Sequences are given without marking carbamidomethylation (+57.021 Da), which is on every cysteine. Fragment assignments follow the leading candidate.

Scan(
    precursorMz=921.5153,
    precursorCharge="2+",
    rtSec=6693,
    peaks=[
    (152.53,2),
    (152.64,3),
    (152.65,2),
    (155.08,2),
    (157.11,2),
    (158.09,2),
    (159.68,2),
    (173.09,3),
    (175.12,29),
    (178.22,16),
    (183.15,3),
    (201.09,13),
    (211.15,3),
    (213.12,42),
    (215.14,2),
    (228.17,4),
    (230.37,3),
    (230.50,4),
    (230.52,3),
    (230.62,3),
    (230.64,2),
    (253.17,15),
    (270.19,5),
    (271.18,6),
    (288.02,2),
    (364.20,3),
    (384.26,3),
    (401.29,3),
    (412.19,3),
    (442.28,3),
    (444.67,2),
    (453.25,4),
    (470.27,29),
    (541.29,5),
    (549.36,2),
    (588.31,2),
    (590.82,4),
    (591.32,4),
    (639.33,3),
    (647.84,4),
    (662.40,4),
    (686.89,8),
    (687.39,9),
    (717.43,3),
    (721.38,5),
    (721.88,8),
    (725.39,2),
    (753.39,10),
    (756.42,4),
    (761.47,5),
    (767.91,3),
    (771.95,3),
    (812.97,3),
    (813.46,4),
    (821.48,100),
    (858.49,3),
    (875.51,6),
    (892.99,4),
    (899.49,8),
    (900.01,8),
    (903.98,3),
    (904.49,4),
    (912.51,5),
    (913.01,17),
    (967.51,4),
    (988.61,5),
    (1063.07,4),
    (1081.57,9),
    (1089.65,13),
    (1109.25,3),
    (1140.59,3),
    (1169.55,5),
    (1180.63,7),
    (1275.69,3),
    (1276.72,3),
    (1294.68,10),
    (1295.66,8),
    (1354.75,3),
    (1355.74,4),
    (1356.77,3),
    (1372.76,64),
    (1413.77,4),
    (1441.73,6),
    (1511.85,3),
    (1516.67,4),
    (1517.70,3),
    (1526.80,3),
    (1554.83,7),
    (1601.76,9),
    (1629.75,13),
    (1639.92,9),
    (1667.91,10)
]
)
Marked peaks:
* 155.08 = int PG
* 157.11 = y(1)-H2O
* 158.09 = y(1)-NH3
* 173.09 = a(2)
* 175.12 = y(1)
* 201.09 = b(2)
* 270.19 = y(2)-H2O
* 271.18 = y(2)-NH3
* 384.26 = y(3)-NH3
* 401.29 = y(3)
* 442.28 = a(4)
* 453.25 = b(4)-NH3
* 470.27 = b(4)
* 541.29 = b(10)²⁺
* 590.82 = b(11)²⁺
* 591.32 = b(11)²⁺ M+1
* 639.33 = b(12)-NH3²⁺
* 647.84 = b(12)²⁺
* 662.40 = y(5)
* 686.89 = y(12)²⁺
* 687.39 = y(12)²⁺ M+1
* 721.38 = b(13)²⁺
* 721.88 = b(13)²⁺ M+1
* 753.39 = b(7)
* 756.42 = y(13)-NH3²⁺
* 761.47 = y(6)
* 812.97 = y(14)-NH3²⁺
* 821.48 = y(14)²⁺
* 858.49 = y(7)-NH3
* 875.51 = y(7)
* 912.51 = prec-H2O²⁺
* 913.01 = prec-NH3²⁺
* 967.51 = b(9)
* 988.61 = y(8)
* 1081.57 = b(10)
* 1089.65 = y(9)
* 1180.63 = b(11)
* 1275.69 = y(11)
* 1294.68 = b(12)
* 1354.75 = y(12)-H2O
* 1355.74 = y(12)-NH3
* 1372.76 = y(12)
* 1441.73 = b(13)
* 1511.85 = y(13)-NH3
* 1554.83 = b(14)
* 1639.92 = a(15)
* 1667.91 = b(15)
Matches:
1. AELRPGETLNVNFLLR [99%]
Modified residues: none
Calculated monoisotopic mass: 1841.0159 Da
Matched intensity: 67%
Bonds covered: 12 of 15
Observed mass: 1841.016 Da
Stretches of unproven order: A1-E2, L3-R4, G6-E7

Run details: The sample under study is from Macaca mulatta. Sample conditions: material: depleted plasma; health: cortical injury of primary motor cortex; time: 14 days after injury (before second infusion). The proteins were cleaved with trypsin. Precursors were fragmented using HCD; instrument: Orbitrap Fusion Lumos.